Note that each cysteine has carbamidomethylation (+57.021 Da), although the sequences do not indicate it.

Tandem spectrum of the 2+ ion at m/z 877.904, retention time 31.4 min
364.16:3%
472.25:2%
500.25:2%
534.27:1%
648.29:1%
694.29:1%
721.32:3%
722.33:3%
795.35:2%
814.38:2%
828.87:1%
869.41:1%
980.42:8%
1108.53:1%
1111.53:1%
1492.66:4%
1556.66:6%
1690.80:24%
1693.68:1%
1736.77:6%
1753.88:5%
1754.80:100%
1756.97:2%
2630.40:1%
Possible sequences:
- VVDWM[Oxidation]KGQTCGLCGK, 99%
PTMs: oxidation on M5; Formula: C73H119N21O23S3; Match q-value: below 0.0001; Observed mass: 1753.793 Da; Residues whose order the peaks leave open: G7-Q8, G11-L12, C13-K15
Explained peaks:
m/z 364.16: y3
m/z 534.27: y5
m/z 694.29: y6
m/z 795.35: y7
m/z 980.42: y9
m/z 1108.53: y10
m/z 721.32: y12(2+)
m/z 1556.66: y13
m/z 500.25: b4
m/z 1492.66: y13-CH4SO
m/z 814.38: b7-H2O
m/z 472.25: a4
m/z 1754.80: parent

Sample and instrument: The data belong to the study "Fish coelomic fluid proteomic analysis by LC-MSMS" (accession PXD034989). Cleavage enzyme: trypsin. The experiment used timsTOF Pro as its mass spectrometer.